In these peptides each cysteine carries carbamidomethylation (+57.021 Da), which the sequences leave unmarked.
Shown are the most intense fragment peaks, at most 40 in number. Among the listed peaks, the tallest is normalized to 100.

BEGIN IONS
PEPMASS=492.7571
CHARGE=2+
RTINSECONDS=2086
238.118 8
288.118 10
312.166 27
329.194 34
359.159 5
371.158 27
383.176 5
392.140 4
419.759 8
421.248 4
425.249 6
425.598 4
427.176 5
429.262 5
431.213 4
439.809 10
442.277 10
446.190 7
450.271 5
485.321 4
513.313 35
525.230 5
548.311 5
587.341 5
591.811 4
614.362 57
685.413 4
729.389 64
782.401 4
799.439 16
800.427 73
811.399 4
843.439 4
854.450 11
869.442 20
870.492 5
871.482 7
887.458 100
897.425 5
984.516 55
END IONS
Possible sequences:
* PSADTALPGR (99%)
Modified residues: none
Molecular formula: C41H69N13O15
Precursor error: -4.0 ppm
Share of listed intensity explained: 79%
Backbone bonds with an ion: 7 of 9
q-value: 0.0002
Protein: Peptide methionine sulfoxide reductase MsrA 1 (msrA1, Q9A9I6)
Species: Caulobacter vibrioides
Termini: one end was not made by the enzyme
Stretches of unproven order: P8-R10
Fragment annotation: 887.458: y9, 800.427: y8, 729.389: y7, 614.362: y6, 984.516: prec, 513.313: y5, 329.194: y3, 371.158: b4, 312.166: y3-NH3, 869.442: y9-H2O, 442.277: y4, 288.118: ADT internal, 238.118: b3-H2O, 425.249: y4-NH3, 525.230: b6-H2O, 359.159: ADTA internal

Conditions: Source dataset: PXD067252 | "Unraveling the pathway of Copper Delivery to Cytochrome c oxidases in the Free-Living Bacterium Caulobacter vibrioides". Origin (species): Caulobacter vibrioides NA1000. Conditions of this sample: strain: NA1000; material: whole cells. For digestion, trypsin was used. Instrument: timsTOF Pro.